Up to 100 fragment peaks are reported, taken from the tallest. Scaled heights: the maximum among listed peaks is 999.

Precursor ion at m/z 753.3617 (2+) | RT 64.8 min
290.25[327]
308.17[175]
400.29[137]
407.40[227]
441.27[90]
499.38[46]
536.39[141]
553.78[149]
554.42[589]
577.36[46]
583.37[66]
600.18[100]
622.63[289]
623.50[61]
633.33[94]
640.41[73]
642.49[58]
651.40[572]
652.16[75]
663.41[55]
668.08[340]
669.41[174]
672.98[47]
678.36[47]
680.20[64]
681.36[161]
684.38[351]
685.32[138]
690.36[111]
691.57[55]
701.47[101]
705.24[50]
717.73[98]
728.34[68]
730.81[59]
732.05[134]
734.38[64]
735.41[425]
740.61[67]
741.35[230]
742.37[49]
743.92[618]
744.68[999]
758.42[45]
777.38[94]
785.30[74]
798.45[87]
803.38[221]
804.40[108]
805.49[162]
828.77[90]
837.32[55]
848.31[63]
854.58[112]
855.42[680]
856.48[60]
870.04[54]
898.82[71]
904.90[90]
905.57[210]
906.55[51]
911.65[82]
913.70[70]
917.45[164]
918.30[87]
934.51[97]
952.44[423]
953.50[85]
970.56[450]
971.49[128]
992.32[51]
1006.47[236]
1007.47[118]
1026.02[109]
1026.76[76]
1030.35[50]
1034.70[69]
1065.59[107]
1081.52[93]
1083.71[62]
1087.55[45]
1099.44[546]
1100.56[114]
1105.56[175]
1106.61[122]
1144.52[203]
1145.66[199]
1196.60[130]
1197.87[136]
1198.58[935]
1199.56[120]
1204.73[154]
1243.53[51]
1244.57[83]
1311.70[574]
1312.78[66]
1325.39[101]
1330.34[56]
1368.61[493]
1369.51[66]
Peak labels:
  290.25 b3-H2O
  308.17 b3
  407.40 b4
  441.27 y3
  536.39 b5
  554.42 y4
  633.33 b6-H2O
  651.40 b6
  669.41 y5
  744.68 precursor-H2O(2+)
  855.42 y6
  856.48 y6 13C
  934.51 b8-H2O
  952.44 b8
  953.50 b8 13C
  970.56 y7
  971.49 y7 13C
  1065.59 b9
  1081.52 y8-H2O
  1099.44 y8
  1100.56 y8 13C
  1196.60 b10
  1198.58 y9
  1199.56 y9 13C
  1311.70 y10
  1312.78 y10 13C
  1368.61 y11
  1369.51 y11 13C
Potential peptides: {"HGIVEDWDLMER(+6)": "almost certain"}
Modifications: a heavy SILAC label on R12
Share of listed intensity explained: 50%
Cleavages seen: 10 of 11
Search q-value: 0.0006
Observed mass: 1504.709 Da

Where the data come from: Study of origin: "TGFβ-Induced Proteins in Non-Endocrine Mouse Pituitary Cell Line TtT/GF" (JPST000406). Material from Mus musculus was analysed. Experimental condition: strain: TtT/GF; material: cultured cells; silac mix: vehicle (light) and SB431542 TGFβ receptor I inhibitor (heavy); fraction: fraction 3. enzyme=trypsin. The instrument in this experiment was LTQ Orbitrap. Fragment masses are of low resolution, good to about 0.5 m/z.